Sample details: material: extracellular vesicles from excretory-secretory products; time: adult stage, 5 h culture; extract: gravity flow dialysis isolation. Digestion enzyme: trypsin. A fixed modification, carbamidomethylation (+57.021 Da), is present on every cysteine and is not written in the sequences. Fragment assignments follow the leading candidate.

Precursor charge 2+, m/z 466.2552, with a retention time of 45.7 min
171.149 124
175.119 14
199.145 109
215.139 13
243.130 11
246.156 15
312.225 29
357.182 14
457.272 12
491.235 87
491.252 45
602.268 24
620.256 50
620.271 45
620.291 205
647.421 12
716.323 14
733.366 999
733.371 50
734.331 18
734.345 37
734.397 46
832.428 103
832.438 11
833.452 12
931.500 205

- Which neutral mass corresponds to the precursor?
  A neutral mass of 930.496 Da follows from (m/z − 1.00728) × 2.

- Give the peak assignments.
  175.119	y1+ +R
246.156	y2+ +A
491.235	y4+ +NM
620.291	y5+ +E
733.366	y6+ +L
832.438	y7+ +V
199.145	b2+ +VV
312.225	b3+ +L
602.268	y5-H2O+
171.149	a2+
931.500	precursor+

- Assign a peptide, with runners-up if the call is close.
  VVLENMAR, 0.99

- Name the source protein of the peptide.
  Regulator of microtubule dynamics protein 1 (D915_008527, A0A2H1C079), residues 18 to 25.

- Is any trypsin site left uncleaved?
  The peptide contains none.

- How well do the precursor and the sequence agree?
  The theoretical m/z is 466.2551, which gives an error of +0.2 ppm.

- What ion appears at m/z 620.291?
  The peak at m/z 620.291 is y5+: the last 5 residues (ENMAR), charge 1+.